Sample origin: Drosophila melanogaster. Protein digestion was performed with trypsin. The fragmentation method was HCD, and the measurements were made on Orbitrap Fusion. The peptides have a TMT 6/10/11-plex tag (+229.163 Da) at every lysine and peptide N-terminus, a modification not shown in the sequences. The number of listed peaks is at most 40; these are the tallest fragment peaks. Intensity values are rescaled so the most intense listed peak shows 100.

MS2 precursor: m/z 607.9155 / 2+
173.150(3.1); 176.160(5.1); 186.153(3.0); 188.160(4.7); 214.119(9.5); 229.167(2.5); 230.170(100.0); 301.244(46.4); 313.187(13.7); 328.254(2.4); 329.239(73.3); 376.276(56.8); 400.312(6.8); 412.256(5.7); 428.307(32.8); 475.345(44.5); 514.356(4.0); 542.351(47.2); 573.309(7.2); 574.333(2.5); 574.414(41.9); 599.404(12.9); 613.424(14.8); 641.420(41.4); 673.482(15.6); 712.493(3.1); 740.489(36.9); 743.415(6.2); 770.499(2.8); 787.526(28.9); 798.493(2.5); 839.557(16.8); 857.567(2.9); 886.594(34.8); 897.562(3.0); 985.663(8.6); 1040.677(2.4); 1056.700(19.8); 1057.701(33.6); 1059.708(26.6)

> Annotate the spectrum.
y1 +K = 376.28 | y2 +V = 475.35 | y3 +V = 574.41 | y4 +V = 673.48 | y5 +N = 787.53 | y6 +V = 886.59 | b1 +V = 329.24 | b2 +V = 428.31 | b3 +N = 542.35 | b4 +V = 641.42 | b5 +V = 740.49 | b6 +V = 839.56 | y5-NH3 = 770.50 | a1 = 301.24 | a2 = 400.31 | a3 = 514.36 | a4 = 613.42 | a5 = 712.49 | p-NH3++ = 599.40 | int. VN = 214.12 | int. VNV = 313.19 | int. VNVV = 412.26 | whole tag = 230.17

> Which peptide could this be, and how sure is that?
VVNVVVK (very high, 99%)